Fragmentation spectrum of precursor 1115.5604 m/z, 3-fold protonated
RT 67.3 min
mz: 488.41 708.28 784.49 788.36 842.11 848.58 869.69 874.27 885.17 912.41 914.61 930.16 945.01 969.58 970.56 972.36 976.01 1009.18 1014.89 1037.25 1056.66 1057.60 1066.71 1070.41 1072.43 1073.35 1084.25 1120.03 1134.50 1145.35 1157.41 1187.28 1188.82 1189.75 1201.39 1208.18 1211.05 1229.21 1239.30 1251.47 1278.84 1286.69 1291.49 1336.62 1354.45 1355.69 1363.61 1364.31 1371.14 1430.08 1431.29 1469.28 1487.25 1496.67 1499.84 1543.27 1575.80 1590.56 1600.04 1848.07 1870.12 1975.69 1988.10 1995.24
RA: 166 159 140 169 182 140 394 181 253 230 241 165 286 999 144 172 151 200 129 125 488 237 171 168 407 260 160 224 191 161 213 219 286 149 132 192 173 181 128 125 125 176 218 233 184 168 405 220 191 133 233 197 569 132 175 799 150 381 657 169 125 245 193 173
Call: VTTMGEPQEVAFDAIQQGGEEASGQQAVLILK, high
Mods: none | Elemental formula: C144H234N38O51S | Precursor error: -0.4 ppm | Intensity explained: 44% | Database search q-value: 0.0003 | Source protein: Uncharacterized protein (TCDM_02519, V5BLG8) | Position in protein: 415-446 | Species: Trypanosoma cruzi | Residues whose order the peaks leave open: V1-E6, P7-Q8, E9-V10, A11-Q17, G18-A22, Q26-V28
Identified fragments: [(784.49, "y7"), (912.41, "y8 +Q"), (969.58, "y9 +G"), (1056.66, "y10 +S"), (1499.84, "y15"), (1251.47, "y24 2+"), (1363.61, "y26 2+ +PQ"), (1072.43, "b10"), (1145.35, "b22 2+"), (1188.82, "b23 2+ +S"), (1430.08, "b28 2+"), (1543.27, "b30 2+ +LI"), (1600.04, "b31 2+ +L"), (869.69, "y17-H2O 2+"), (914.61, "b17-H2O 2+"), (1208.18, "b24-H2O 2+"), (1590.56, "b31-H2O 2+"), (1057.60, "y10 isotope"), (1073.35, "b10 isotope")]

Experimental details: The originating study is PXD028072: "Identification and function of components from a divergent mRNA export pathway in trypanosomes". The sample derives from Trypanosoma cruzi Dm28c. Recorded for this sample: strain: Dm28c; genotype: wild type. Protein cleavage by trypsin. Acquisition instrument: LTQ Orbitrap XL ETD. Fragments were measured at unit resolution, so match them within 0.5 m/z.